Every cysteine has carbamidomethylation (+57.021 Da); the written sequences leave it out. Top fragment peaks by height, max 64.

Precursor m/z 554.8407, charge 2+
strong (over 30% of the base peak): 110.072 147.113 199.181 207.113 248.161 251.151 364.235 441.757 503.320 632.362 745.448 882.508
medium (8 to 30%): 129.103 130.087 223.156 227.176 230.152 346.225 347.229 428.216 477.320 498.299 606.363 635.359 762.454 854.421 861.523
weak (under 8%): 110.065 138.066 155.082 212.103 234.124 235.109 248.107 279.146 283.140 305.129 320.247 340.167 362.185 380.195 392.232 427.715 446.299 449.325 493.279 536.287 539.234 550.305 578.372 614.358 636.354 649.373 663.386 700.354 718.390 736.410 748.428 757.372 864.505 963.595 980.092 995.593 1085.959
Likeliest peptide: ILHLEGVVTK (90%) / IIHLEGVVTK (10%)
Leucine and isoleucine cannot be told apart here.
Calculated mass: 1107.6652 Da | Precursor error: +1.5 ppm | Explained intensity: 84% | Bond coverage: 9 of 9
Fragment ions (first sequence): y1 147.113; y2 248.161; y3 347.229; y4 446.299; y5 503.320; y6 632.362; y7 745.448; y8 882.508; y8^2 441.757; y9 995.593; y9^2 498.299; b2 227.176; b3 364.235; b4 477.320; b5 606.363; b6 663.386; b7 762.454; b8 861.523; y1-H2O 129.103; y1-NH3 130.087; y2-H2O 230.152; y6-H2O 614.358; b3-H2O 346.225; a2 199.181; a4 449.325; a5 578.372; internal LH-CO 223.156; internal LH 251.151; internal HLE-H2O 362.185; internal HLE 380.195; internal LHLE 493.279; immonium H 110.072

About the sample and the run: Origin (species): Homo sapiens. Ions fragmented via HCD.